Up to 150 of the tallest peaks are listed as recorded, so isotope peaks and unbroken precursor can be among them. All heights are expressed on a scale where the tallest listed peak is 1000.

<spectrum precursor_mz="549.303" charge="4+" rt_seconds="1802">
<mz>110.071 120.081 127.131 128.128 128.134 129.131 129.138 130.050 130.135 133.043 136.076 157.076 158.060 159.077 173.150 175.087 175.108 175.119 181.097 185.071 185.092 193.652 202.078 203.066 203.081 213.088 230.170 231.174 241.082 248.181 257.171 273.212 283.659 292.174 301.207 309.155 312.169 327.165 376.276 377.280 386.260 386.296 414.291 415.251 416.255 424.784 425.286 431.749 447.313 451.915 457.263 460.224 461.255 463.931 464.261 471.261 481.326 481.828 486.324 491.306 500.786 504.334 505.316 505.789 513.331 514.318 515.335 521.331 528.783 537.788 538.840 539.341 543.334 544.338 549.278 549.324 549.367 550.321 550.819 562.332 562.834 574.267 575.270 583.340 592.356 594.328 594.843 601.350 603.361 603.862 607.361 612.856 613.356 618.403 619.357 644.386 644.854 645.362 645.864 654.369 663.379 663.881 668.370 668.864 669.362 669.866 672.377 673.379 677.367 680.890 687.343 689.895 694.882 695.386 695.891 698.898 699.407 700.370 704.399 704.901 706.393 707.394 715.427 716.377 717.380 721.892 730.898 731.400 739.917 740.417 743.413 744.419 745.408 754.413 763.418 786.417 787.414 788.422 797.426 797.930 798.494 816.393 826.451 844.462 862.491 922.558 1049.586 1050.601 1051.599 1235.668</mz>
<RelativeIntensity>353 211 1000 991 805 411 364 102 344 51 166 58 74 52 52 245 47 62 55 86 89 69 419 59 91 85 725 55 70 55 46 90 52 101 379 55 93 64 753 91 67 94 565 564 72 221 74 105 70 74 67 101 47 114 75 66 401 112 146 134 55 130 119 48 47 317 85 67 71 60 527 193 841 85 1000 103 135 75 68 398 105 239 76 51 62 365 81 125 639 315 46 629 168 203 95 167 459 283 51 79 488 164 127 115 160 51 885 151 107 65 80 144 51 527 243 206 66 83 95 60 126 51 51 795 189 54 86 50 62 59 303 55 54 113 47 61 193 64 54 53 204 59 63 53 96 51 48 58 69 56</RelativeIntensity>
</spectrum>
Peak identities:
- 127.13: tag reporter
- 128.13: tag reporter
- 128.13: tag reporter
- 129.13: tag reporter
- 129.14: tag reporter
- 130.14: tag reporter
- 230.17: whole tag
- 231.17: whole tag isotope
- 273.21: a1
- 301.21: b1
- 376.28: y1
- 377.28: y1 isotope
- 415.25: b2
- 416.26: b2 isotope
- 424.78: y3++
- 425.29: y3++ isotope
- 481.33: y4++
- 481.83: y4++ isotope
- 486.32: a3
- 491.31: y2
- 514.32: b3
- 538.84: y5++
- 539.34: y5++ isotope
- 583.34: b4-H2O
- 594.84: y6-NH3++
- 601.35: b4
- 603.36: y6++
- 603.86: y6++ isotope
- 695.39: y7-H2O++
- 695.89: y7-H2O++ isotope
- 704.40: y7++
- 704.90: y7++ isotope
- 716.38: b5
- 717.38: b5 isotope
- 739.92: y8++
- 740.42: y8++ isotope
- 787.41: b6
- 788.42: b6 isotope
- 797.43: y9++
- 797.93: y9++ isotope
Peptide candidates:
  [+229.1629]-ANVSDAW[+15.9949]EDIK[+229.1629]DK[+229.1629] 90%
Elemental formula: C88[13C]12H159N20[15N]3O31
Theoretical neutral mass: 2193.1886 Da
Neutral mass: 2193.183 Da
Stretches of unproven order: none

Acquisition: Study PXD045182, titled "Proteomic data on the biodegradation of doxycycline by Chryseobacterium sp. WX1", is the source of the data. The sample comes from Chryseobacterium sp. P567. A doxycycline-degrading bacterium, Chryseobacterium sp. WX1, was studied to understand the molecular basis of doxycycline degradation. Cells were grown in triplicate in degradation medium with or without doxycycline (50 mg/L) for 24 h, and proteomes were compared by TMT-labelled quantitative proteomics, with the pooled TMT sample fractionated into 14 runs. Sample details: strain: WX1; material: cells; time: 24 h; medium: doxycycline degradation medium. enzyme=trypsin. Fragmentation was carried out by HCD, with Orbitrap Exploris 480 as the instrument.